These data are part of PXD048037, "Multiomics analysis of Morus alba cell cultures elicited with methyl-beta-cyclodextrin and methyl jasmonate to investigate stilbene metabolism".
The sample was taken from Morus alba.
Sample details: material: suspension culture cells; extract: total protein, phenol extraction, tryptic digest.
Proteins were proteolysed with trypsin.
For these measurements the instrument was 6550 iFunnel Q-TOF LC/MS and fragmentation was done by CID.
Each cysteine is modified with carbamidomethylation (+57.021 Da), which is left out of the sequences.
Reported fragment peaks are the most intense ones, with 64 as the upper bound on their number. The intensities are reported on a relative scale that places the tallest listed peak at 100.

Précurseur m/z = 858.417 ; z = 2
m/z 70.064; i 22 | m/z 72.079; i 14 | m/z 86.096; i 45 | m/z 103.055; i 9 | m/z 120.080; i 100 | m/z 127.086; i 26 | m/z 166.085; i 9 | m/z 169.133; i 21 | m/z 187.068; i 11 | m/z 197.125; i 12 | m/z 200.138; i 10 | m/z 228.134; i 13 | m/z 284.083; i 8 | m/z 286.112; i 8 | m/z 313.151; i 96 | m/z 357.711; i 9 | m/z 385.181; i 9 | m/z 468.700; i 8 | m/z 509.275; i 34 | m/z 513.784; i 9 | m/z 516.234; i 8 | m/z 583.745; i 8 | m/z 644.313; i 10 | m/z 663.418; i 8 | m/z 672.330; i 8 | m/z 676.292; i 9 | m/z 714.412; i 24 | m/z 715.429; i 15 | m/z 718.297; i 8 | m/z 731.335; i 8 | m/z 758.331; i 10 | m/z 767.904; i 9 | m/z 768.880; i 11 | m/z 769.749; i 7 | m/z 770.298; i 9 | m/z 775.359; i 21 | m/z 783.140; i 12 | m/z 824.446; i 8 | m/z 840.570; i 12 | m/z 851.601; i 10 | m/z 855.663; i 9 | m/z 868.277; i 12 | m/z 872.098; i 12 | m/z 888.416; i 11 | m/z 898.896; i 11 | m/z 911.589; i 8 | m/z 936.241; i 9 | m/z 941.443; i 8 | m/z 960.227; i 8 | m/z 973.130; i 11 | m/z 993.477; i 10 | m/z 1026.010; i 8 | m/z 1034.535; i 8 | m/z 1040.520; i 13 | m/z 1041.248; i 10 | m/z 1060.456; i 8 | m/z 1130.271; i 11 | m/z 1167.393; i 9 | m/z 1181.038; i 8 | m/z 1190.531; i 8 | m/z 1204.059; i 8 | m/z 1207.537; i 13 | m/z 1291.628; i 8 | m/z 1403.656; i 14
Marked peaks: 70.06: immonium P | 72.08: immonium V | 86.10: immonium L/I | 120.08: immonium F | 166.09: y1 | 169.13: PV-CO internal | 187.07: b2 | 197.13: PV internal | 284.08: b3-NH3 | 286.11: GNN internal | 313.15: y2 | 385.18: VGNN internal | 509.28: y4 | 676.29: b6 | 758.33: b7-NH3 | 775.36: b7 | 941.44: y8 | 1040.52: y9 | 1060.46: b10 | 1190.53: b11-NH3 | 1207.54: b11 | 1403.66: b13
Potential peptides:
- EGNFDIVGNNFPVFF (more likely than not)
- EGNFDLVGNNFPVFF (less likely)
The I/L forms fit the peaks equally well.
Measured neutral mass: 1714.819 Da